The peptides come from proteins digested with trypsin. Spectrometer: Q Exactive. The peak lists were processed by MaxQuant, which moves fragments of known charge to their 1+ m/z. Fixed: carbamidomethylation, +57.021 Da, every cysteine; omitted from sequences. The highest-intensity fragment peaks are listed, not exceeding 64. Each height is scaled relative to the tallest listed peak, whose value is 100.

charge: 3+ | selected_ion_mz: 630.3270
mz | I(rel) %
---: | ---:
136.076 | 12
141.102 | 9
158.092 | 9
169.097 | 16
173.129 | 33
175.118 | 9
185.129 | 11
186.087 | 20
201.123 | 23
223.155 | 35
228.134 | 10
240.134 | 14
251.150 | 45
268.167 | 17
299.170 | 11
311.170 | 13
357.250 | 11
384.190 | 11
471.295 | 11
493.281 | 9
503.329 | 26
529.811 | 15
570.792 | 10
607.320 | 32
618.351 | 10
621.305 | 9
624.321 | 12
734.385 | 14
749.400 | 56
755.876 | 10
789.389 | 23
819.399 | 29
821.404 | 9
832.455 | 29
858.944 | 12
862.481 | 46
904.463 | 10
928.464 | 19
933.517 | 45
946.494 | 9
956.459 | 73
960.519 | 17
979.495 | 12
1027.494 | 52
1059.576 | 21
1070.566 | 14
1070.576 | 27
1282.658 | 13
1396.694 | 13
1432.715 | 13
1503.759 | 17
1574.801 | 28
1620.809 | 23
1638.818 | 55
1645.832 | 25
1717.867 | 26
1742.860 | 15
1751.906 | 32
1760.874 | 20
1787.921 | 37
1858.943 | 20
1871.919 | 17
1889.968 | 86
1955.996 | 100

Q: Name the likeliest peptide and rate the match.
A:
1) HLEINPDHAIMDSLRK, secure, 99%

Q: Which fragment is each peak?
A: y(4) = 503.33; y(5) = 618.35; y(6) = 749.40; y(7) = 862.48; y(8) = 933.52; y(9) = 1070.58; y(11) = 1282.66; y(12) = 1396.69; y(14) = 1638.82; y(15) = 1751.91; b(2) = 251.15; b(4) = 493.28; b(5) = 607.32; b(7) = 819.40; b(8) = 956.46; b(9) = 1027.49; b(10)++ = 570.79; b(15) = 1742.86; y(14)-H2O = 1620.81; a(2) = 223.16; a(8) = 928.46; p-H2O+++ = 624.32; int SL-CO = 173.13; int AI = 185.13; int SL = 201.12; int IN = 228.13

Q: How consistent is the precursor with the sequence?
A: Calc. m/z 630.3281, error -1.8 ppm.

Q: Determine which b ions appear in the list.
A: b2, b4, b5, b7, b8, b9, b10 and b15.

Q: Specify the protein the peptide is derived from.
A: Histidine kinase/HSP90-like ATPase domain-containing protein (NEMVEDRAFT_v1g178640, A7RJ66), residues 627 to 642.

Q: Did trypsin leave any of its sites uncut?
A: n = 1; after R15.